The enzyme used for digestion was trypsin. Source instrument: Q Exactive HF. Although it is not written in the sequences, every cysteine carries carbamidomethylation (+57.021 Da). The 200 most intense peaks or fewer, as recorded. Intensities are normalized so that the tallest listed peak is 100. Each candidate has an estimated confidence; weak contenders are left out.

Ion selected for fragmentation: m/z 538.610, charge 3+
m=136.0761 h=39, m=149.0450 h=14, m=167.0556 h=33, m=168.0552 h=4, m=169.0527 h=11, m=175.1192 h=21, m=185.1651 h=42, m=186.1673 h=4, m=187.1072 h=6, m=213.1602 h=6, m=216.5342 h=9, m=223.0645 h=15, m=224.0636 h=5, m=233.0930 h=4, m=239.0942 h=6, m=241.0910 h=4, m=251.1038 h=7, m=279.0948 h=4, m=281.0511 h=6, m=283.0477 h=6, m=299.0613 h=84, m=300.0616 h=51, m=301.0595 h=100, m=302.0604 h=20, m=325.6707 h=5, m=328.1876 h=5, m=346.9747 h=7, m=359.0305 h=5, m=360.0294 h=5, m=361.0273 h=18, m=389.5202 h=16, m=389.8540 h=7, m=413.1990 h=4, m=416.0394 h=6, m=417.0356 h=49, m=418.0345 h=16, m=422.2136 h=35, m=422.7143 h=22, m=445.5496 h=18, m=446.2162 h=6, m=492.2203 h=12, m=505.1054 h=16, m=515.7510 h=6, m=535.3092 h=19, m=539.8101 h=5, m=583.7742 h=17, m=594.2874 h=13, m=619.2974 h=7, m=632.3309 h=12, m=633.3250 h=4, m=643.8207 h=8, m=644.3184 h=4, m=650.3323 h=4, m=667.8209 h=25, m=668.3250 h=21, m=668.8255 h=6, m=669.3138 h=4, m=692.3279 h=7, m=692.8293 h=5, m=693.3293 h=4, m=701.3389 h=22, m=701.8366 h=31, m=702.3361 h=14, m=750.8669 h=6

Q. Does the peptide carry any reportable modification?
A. The answer is no.

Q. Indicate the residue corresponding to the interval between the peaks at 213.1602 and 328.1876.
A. The match is aspartate (D): gap 115.0274, residue mass 115.0269.

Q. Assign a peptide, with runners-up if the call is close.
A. LVDVANNTHDGRFR, firm, 99%

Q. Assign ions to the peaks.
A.
185.1651: a(2)
701.8366: y(12)++ M+1
701.3389: y(12)++
175.1192: y(1)
535.3092: y(4)
702.3361: y(12)++ M+2
594.2874: y(10)++
632.3309: y(5)-H2O
643.8207: y(11)++
692.3279: y(12)-H2O++
213.1602: b(2)
750.8669: y(13)++
692.8293: y(12)-H2O++ M+1
328.1876: b(3)
325.6707: y(5)++
650.3323: y(5)
693.3293: y(12)-H2O++ M+2
644.3184: y(11)++ M+1
186.1673: a(2) M+1

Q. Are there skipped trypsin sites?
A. 1 found, after R12.

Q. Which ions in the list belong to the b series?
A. b2 and b3.

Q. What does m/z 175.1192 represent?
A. The ion y(1) gives the peak at m/z 175.1192; it corresponds to the last residue (R), charge 1+.